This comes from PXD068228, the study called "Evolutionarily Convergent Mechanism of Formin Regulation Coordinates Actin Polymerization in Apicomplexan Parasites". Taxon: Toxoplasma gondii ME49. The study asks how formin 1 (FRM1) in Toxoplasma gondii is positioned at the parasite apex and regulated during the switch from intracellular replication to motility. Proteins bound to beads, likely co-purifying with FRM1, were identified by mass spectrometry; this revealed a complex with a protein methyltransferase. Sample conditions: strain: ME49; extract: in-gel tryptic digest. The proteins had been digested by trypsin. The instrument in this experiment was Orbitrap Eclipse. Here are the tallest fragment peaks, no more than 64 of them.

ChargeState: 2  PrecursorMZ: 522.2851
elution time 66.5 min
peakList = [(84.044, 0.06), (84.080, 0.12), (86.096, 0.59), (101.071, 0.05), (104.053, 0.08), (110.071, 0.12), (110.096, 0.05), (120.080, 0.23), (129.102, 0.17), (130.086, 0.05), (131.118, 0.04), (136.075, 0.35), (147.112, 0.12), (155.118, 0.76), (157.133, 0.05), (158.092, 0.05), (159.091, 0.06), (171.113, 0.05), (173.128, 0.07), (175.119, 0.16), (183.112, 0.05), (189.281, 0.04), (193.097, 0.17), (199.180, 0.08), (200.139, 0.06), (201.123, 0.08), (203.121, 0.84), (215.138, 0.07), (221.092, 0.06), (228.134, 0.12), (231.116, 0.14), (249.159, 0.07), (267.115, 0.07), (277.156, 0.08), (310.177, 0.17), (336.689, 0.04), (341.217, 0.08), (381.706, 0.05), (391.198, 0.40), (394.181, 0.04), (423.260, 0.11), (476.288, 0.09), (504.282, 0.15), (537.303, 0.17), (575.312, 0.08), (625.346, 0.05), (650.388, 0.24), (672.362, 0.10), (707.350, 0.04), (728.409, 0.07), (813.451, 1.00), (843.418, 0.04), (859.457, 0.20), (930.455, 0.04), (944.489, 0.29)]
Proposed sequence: VMYLNLYK
Certainty: 99%
Formula: C50H78N10O12S; Theoretical neutral mass: 1042.5521 Da; Matched intensity: 63%; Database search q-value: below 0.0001; Measured neutral mass: 1042.556 Da; Stretches of unproven order: none
Identified fragments:
84.080,K-NH3 immonium
86.096,L/I immonium
104.053,M immonium
129.102,y1-H2O
130.086,y1-NH3
136.075,Y immonium
147.112,y1
200.139,int LN-CO
203.121,a2
228.134,int LN
231.116,b2
249.159,int YL-CO
277.156,int YL
310.177,y2
341.217,int LNL
391.198,int YLN
394.181,b3
423.260,y3
504.282,int YLNL
537.303,y4
650.388,y5
813.451,y6
944.489,y7